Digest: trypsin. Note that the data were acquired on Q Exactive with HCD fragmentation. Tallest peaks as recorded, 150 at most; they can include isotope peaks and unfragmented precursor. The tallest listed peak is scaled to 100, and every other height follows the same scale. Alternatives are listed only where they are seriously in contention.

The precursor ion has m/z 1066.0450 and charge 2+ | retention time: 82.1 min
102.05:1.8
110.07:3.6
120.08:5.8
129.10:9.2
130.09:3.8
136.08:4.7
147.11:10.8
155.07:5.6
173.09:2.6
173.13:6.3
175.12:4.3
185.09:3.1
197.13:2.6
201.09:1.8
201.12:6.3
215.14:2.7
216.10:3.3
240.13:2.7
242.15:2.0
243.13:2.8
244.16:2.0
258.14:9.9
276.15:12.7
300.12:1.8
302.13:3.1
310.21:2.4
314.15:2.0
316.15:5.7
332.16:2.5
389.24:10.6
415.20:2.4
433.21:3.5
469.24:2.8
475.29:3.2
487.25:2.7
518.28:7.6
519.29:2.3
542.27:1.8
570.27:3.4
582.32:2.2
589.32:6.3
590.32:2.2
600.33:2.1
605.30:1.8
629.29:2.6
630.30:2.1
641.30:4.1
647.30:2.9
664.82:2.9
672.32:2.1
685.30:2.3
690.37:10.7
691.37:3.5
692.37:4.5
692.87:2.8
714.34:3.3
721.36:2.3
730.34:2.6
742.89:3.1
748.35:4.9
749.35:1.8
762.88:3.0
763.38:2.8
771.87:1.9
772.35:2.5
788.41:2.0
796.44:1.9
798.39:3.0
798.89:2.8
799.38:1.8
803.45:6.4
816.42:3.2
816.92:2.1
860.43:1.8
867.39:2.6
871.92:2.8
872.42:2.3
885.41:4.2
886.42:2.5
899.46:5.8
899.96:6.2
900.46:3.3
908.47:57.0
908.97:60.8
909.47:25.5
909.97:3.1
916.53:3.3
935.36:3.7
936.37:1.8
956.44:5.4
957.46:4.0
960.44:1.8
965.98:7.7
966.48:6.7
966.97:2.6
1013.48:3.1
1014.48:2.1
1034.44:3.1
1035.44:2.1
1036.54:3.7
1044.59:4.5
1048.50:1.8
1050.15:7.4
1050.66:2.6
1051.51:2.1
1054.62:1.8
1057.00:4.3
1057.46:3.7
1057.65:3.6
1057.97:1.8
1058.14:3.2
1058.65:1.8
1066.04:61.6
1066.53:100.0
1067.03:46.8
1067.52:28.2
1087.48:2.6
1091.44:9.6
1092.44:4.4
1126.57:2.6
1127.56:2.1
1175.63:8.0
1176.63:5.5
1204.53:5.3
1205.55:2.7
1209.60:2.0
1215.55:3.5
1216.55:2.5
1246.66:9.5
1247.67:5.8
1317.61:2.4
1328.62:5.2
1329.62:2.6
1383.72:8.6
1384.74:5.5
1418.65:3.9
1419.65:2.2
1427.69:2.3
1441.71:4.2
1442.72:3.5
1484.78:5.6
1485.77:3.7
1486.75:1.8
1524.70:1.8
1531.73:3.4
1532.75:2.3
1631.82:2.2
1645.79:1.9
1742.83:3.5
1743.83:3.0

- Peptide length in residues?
  Residue count: 19.

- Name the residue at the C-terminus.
  The residue is lysine (K).

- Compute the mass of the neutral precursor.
  Neutral mass: 2130.075 Da; formula: (m/z − 1.00728) × 2.

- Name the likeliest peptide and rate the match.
  SLDPSFTHAMQLLTAEIEK
Certainty: secure, 99%

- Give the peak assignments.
  147.11  y1
276.15  y2
389.24  y3
518.28  y4
589.32  y5
690.37  y6
803.45  y7
916.53  y8
1044.59  y9
1175.63  y10
1246.66  y11
1383.72  y12
692.37  y12^2
1484.78  y13
742.89  y13^2
1631.82  y14
816.42  y14^2
908.47  y16^2
965.98  y17^2
201.12  b2
316.15  b3
647.30  b6
748.35  b7
885.41  b8
956.44  b9
1087.48  b10
1215.55  b11
1328.62  b12
664.82  b12^2
1441.71  b13
721.36  b13^2
771.87  b14^2
1742.83  b16
871.92  b16^2
129.10  y1-H2O
130.09  y1-NH3
258.14  y2-H2O
899.46  y16-H2O^2
957.46  y17-NH3^2
629.29  b6-H2O
730.34  b7-H2O
867.39  b8-H2O
762.88  b14-H2O^2
798.39  b15-H2O^2
173.13  a2
1066.04  prec^2
173.09  int(TA)
185.09  int(PS)
197.13  int(LT-H2O)
201.09  int(AE)
215.14  int(LT)
242.15  int(QL)
243.13  int(EI)
300.12  int(DPS)
302.13  int(TAE)
314.15  int(PSF-H2O)
332.16  int(PSF)
433.21  int(PSFT)
570.27  int(PSFTH)
641.30  int(PSFTHA)
102.05  immonium E
110.07  immonium H
120.08  immonium F
519.29  y4+i
590.32  y5+i
630.30  b6-H2O+i
691.37  y6+i
692.87  y12^2+i
749.35  b7+i
763.38  b14-H2O^2+i
798.89  b15-H2O^2+i
816.92  y14^2+i
872.42  b16^2+i
886.42  b8+i
899.96  y16-H2O^2+i
900.46  y16-H2O^2+2i
908.97  y16^2+i
909.47  y16^2+2i
909.97  y16^2+3i
966.48  y17^2+i
966.97  y17^2+2i
1066.53  prec^2+i
1067.03  prec^2+2i
1176.63  y10+i
1216.55  b11+i
1247.67  y11+i
1329.62  b12+i
1442.72  b13+i
1485.77  y13+i
1743.83  b16+i

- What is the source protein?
  KH domain-containing, RNA-binding, signal transduction-associated protein 1 (KHDRBS1, Q07666), residues 113 to 131.

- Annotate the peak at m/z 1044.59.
  The m/z 1044.59 peak is y9, meaning the last 9 residues (QLLTAEIEK), charge 1+.

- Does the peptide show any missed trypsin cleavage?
  No missed sites.